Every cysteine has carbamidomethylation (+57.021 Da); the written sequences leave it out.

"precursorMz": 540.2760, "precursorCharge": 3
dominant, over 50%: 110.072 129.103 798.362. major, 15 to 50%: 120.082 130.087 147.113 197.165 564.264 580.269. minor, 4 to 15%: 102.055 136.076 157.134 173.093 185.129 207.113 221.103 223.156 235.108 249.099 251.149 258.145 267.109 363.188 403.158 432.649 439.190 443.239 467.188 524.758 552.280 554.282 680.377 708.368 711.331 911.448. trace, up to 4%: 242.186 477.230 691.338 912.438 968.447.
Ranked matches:
* KIAEEHLSFSNSEK	0.99
PTMs: none
Calculated mass: 1617.7999 Da
Error: +3.9 ppm
Backbone bonds with an ion: 9 of 13
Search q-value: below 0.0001
Precursor neutral mass: 1617.806 Da
Fragment ions:
ion	m/z
y1	147.113
y3	363.188
y4	477.230
y5	564.264
y6	711.331
y7	798.362
y8	911.448
y9^2+	524.758
b2	242.186
b6	708.368
y1-H2O	129.103
y1-NH3	130.087
y2-H2O	258.145
y3-H2O^2+	173.093
y10-H2O^2+	580.269
b5-NH3	554.282
b6-NH3	691.338
a6	680.377
int. IA-CO	157.134
int. IA	185.129
int. SF-CO	207.113
int. HL-CO	223.156
int. SF	235.108
int. EH-H2O	249.099
int. HL	251.149
int. EH	267.109
int. AEEH	467.188
imm E	102.055
imm H	110.072
imm F	120.082

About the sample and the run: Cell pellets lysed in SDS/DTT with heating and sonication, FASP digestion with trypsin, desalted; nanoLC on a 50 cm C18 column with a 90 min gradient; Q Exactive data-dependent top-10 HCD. Sample conditions: material: cell pellet. Digestion: trypsin. Note that the instrument was Q Exactive.